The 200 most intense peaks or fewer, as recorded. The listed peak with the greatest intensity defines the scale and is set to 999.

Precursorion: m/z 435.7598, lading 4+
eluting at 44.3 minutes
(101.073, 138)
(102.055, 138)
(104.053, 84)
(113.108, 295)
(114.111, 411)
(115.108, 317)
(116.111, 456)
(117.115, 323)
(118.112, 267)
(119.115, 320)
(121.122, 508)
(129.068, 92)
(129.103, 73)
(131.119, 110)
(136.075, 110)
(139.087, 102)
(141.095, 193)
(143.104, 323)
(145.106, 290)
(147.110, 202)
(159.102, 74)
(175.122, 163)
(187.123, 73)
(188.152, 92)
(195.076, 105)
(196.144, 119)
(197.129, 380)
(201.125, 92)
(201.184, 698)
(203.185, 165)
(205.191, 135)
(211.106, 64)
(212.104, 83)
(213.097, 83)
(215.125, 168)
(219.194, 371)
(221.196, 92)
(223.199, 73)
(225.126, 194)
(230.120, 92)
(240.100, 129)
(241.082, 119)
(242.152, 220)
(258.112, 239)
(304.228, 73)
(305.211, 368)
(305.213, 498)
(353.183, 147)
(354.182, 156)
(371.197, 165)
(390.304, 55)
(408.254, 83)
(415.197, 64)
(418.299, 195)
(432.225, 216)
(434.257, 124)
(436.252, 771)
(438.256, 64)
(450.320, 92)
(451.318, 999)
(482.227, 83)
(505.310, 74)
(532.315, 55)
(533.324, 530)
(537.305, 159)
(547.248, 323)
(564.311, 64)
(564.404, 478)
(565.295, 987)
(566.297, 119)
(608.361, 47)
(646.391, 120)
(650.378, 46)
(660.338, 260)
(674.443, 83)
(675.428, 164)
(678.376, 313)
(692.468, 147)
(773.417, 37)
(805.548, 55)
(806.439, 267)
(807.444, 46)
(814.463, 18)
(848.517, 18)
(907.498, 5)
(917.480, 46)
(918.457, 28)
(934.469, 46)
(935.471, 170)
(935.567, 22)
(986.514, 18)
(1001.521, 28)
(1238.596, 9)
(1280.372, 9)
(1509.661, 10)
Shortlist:
* (+304.21)-MELQEIQLK(+304.21) (confidence 0.65)
* (+304.21)-MEIQEIQLK(+304.21) (confidence 0.35)
Observed mass: 1739.010 Da
Peaks accounted for for the leading candidate: 451.318: y1, 565.295: b2, 121.122: tag reporter, 305.213: tag ion, 564.404: y2, 116.111: tag reporter, 114.111: tag reporter, 117.115: tag reporter, 119.115: tag reporter, 115.108: tag reporter, 678.376: b3, 113.108: tag reporter, 806.439: b4, 118.112: tag reporter, 935.471: b5, 675.428: y3-NH3, 537.305: a2, 692.468: y3, 102.055: Imm-E, 566.297: b2 13C, 104.053: Imm-M, 408.254: a1, 805.548: y4, 650.378: a3, 807.444: b4 13C, 917.480: b5-H2O, 918.457: b5-NH3

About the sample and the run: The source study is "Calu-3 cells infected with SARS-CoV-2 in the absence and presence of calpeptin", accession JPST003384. The sample was prepared from Homo sapiens. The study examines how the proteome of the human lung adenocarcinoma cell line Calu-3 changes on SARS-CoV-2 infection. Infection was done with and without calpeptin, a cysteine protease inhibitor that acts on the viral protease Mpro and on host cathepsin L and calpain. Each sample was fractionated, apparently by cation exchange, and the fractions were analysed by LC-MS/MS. Conditions of this sample: strain: Calu-3; material: cells. Protein cleavage by trypsin. What were the spectra measured on? TripleTOF 5600.